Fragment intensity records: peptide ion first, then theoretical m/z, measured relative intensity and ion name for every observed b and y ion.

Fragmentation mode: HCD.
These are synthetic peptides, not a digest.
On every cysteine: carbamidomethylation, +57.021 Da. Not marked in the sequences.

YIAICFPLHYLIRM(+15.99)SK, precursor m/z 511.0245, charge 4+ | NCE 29
picco 147.113 int. 2 [y1]
picco 234.145 int. 1 [y2]
picco 277.155 int. 13 [b2]
picco 348.192 int. 3 [b3]
picco 425.241 int. 2 [y10^3]
picco 461.276 int. 1 [b4]
picco 463.760 int. 1 [y7^2]
picco 527.607 int. 18 [y12^3]
picco 532.289 int. 6 [y8^2]
picco 537.281 int. 2 [y4]
picco 565.302 int. 10 [y13^3]
picco 588.832 int. 3 [y9^2]
picco 588.981 int. 12 [y14^3]
picco 626.676 int. 2 [y15^3]
picco 637.358 int. 53 [y10^2]
picco 650.365 int. 2 [y5]
picco 710.892 int. 38 [y11^2]
picco 763.449 int. 3 [y6]
picco 790.907 int. 100 [y12^2]
picco 847.449 int. 7 [y13^2]
picco 882.968 int. 4 [y14^2]
picco 926.513 int. 3 [y7]
picco 1063.572 int. 2 [y8]
picco 1273.708 int. 2 [y10]

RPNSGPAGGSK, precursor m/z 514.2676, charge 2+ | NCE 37
picco 147.113 int. 100 [y1]
picco 234.145 int. 42 [y2]
picco 291.166 int. 22 [y3]
picco 305.159 int. 24 [b6^2]
picco 340.677 int. 15 [b7^2]
picco 348.188 int. 28 [y4]
picco 512.258 int. 44 [b5]
picco 660.331 int. 17 [y8]
picco 680.347 int. 36 [b7]
picco 737.369 int. 38 [b8]
picco 794.390 int. 55 [b9]
picco 871.427 int. 16 [y10]
picco 881.422 int. 20 [b10]

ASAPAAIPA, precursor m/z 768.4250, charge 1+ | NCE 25
picco 187.108 int. 7 [y2]
picco 230.114 int. 1 [b3]
picco 300.192 int. 5 [y3]
picco 327.166 int. 2 [b4]
picco 371.229 int. 3 [y4]
picco 398.203 int. 6 [b5]
picco 442.266 int. 1 [y5]
picco 469.241 int. 40 [b6]
picco 539.319 int. 10 [y6]
picco 582.325 int. 100 [b7]
picco 610.356 int. 1 [y7]
picco 679.377 int. 2 [b8]

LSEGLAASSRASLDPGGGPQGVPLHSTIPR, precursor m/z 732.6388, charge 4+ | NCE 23
picco 175.119 int. 3 [y1]
picco 201.123 int. 22 [b2]
picco 272.172 int. 5 [y2]
picco 330.166 int. 5 [b3]
picco 355.701 int. 3 [y6^2]
picco 387.187 int. 15 [b4]
picco 460.769 int. 16 [y8^2]
picco 486.759 int. 3 [b10^2]
picco 500.271 int. 19 [b5]
picco 522.278 int. 4 [b11^2]
picco 523.955 int. 70 [y16^3]
picco 562.297 int. 12 [y17^3]
picco 565.794 int. 6 [b12^2]
picco 571.309 int. 12 [b6]
picco 573.336 int. 3 [y5]
picco 599.992 int. 3 [y18^3]
picco 622.336 int. 6 [b13^2]
picco 651.370 int. 11 [y12^2]
picco 679.849 int. 37 [b14^2]
picco 708.391 int. 6 [y14^2]
picco 728.376 int. 64 [b15^2]
picco 733.726 int. 34 [y22^3]
picco 736.902 int. 10 [y15^2]
picco 756.886 int. 4 [b16^2]
picco 762.737 int. 31 [y23^3]
picco 785.428 int. 100 [y16^2]
picco 786.416 int. 79 [y24^3]
picco 810.095 int. 86 [y25^3]
picco 813.908 int. 5 [b18^2]
picco 842.942 int. 18 [y17^2]
picco 847.789 int. 15 [y26^3]
picco 848.433 int. 26 [b27^3]
picco 866.796 int. 36 [y27^3]
picco 909.811 int. 31 [y28^3]
picco 920.531 int. 20 [y8]
picco 926.463 int. 5 [b20^2]
picco 938.821 int. 17 [y29^3]
picco 1358.691 int. 10 [b14]

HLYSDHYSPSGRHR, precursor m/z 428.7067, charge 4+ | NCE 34
picco 175.119 int. 73 [y1]
picco 251.150 int. 59 [b2]
picco 312.178 int. 10 [y2]
picco 355.196 int. 33 [y6^2]
picco 366.185 int. 26 [y9^3]
picco 377.169 int. 19 [b6^2]
picco 398.712 int. 63 [y7^2]
picco 480.244 int. 100 [y8^2]
picco 487.892 int. 33 [y12^3]
picco 548.773 int. 30 [y9^2]
picco 616.273 int. 49 [b5]
picco 649.803 int. 35 [y11^2]
picco 731.335 int. 16 [y12^2]

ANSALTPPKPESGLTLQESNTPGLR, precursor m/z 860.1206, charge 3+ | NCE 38
picco 175.119 int. 45 [y1]
picco 186.087 int. 45 [b2]
picco 273.119 int. 55 [b3]
picco 288.203 int. 4 [y2]
picco 344.156 int. 19 [b4]
picco 345.224 int. 8 [y3]
picco 442.277 int. 100 [y4]
picco 457.241 int. 10 [b5]
picco 543.325 int. 23 [y5]
picco 558.288 int. 10 [b6]
picco 608.320 int. 2 [y11^2]
picco 657.368 int. 24 [y6]
picco 744.400 int. 75 [y7]
picco 849.936 int. 5 [y16^2]
picco 873.442 int. 69 [y8]
picco 880.489 int. 4 [b9]
picco 913.984 int. 2 [y17^2]
picco 962.510 int. 3 [y18^2]
picco 1001.501 int. 62 [y9]
picco 1011.037 int. 26 [y19^2]
picco 1061.561 int. 1 [y20^2]
picco 1114.585 int. 23 [y10]
picco 1215.633 int. 16 [y11]
picco 1250.638 int. 5 [b13]
picco 1328.717 int. 2 [y12]
picco 1363.722 int. 2 [b14]
picco 1385.738 int. 4 [y13]
picco 1464.769 int. 2 [b15]
picco 1472.770 int. 7 [y14]
picco 1698.866 int. 22 [y16]
picco 1826.961 int. 2 [y17]
picco 1924.013 int. 2 [y18]

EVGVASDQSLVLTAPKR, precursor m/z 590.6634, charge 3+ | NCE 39
picco 175.119 int. 34 [y1]
picco 200.637 int. 1 [y3^2]
picco 229.118 int. 14 [b2]
picco 236.156 int. 1 [y4^2]
picco 286.140 int. 15 [b3]
picco 286.679 int. 1 [y5^2]
picco 303.214 int. 2 [y2]
picco 343.221 int. 3 [y6^2]
picco 385.208 int. 1 [b4]
picco 392.756 int. 2 [y7^2]
picco 400.267 int. 39 [y3]
picco 449.298 int. 1 [y8^2]
picco 471.304 int. 35 [y4]
picco 492.814 int. 1 [y9^2]
picco 543.277 int. 2 [b6]
picco 556.843 int. 1 [y10^2]
picco 572.352 int. 71 [y5]
picco 614.356 int. 1 [y11^2]
picco 657.872 int. 2 [y12^2]
picco 685.436 int. 100 [y6]
picco 693.391 int. 3 [y13^2]
picco 771.436 int. 1 [y15^2]
picco 784.504 int. 77 [y7]
picco 786.363 int. 1 [b8]
picco 873.395 int. 1 [b9]
picco 897.588 int. 29 [y8]
picco 984.620 int. 38 [y9]
picco 1112.679 int. 8 [y10]
picco 1227.706 int. 6 [y11]
picco 1314.738 int. 5 [y12]
picco 1385.775 int. 3 [y13]

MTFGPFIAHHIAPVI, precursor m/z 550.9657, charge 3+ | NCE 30
picco 132.102 int. 71 [y1]
picco 231.170 int. 10 [y2]
picco 233.095 int. 48 [b2]
picco 328.223 int. 67 [y3]
picco 399.260 int. 14 [y4]
picco 437.185 int. 5 [b4]
picco 570.276 int. 23 [b10^2]
picco 607.856 int. 6 [y11^2]
picco 626.818 int. 18 [b11^2]
picco 636.367 int. 6 [y12^2]
picco 662.337 int. 100 [b12^2]
picco 709.901 int. 15 [y13^2]
picco 710.863 int. 18 [b13^2]
picco 760.398 int. 23 [b14^2]
picco 786.462 int. 6 [y7]
picco 857.499 int. 9 [y8]
picco 970.583 int. 7 [y9]
picco 1323.667 int. 6 [b12]

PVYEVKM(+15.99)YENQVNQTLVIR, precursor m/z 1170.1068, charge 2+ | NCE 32
picco 175.119 int. 21 [y1]
picco 197.128 int. 36 [b2]
picco 288.203 int. 15 [y2]
picco 360.192 int. 29 [b3]
picco 387.271 int. 18 [y3]
picco 489.234 int. 100 [b4]
picco 500.355 int. 10 [y4]
picco 588.303 int. 42 [b5]
picco 601.403 int. 12 [y5]
picco 716.398 int. 15 [b6]
picco 729.462 int. 8 [y6]
picco 843.505 int. 33 [y7]
picco 863.433 int. 6 [b7]
picco 876.459 int. 10 [y14^2]
picco 925.993 int. 5 [y15^2]
picco 942.573 int. 22 [y8]
picco 990.515 int. 2 [y16^2]
picco 1026.496 int. 5 [b8]
picco 1026.509 int. 5 [b17^2]
picco 1070.632 int. 17 [y9]
picco 1072.046 int. 5 [y17^2]
picco 1155.539 int. 4 [b9]
picco 1184.675 int. 40 [y10]
picco 1269.582 int. 2 [b10]
picco 1313.717 int. 37 [y11]
picco 1476.781 int. 55 [y12]
picco 1623.816 int. 19 [y13]
picco 1751.911 int. 12 [y14]
picco 1850.979 int. 2 [y15]
picco 1980.022 int. 2 [y16]

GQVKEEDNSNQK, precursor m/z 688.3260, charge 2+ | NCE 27
picco 147.113 int. 71 [y1]
picco 186.087 int. 68 [b2]
picco 285.156 int. 24 [b3]
picco 389.214 int. 20 [y3]
picco 546.252 int. 91 [y9^2]
picco 590.289 int. 29 [y5]
picco 834.359 int. 27 [y7]
picco 963.401 int. 100 [y8]
picco 1091.496 int. 29 [y9]

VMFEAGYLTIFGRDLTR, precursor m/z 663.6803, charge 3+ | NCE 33
picco 175.119 int. 10 [y1]
picco 231.116 int. 16 [b2]
picco 276.167 int. 1 [y2]
picco 378.185 int. 2 [b3]
picco 389.251 int. 12 [y3]
picco 504.278 int. 2 [y4]
picco 507.227 int. 1 [b4]
picco 539.804 int. 4 [y9^2]
picco 596.346 int. 6 [y10^2]
picco 677.878 int. 5 [y11^2]
picco 706.388 int. 29 [y12^2]
picco 741.907 int. 54 [y13^2]
picco 806.428 int. 36 [y14^2]
picco 864.469 int. 1 [y7]
picco 879.962 int. 100 [y15^2]
picco 945.483 int. 13 [y16^2]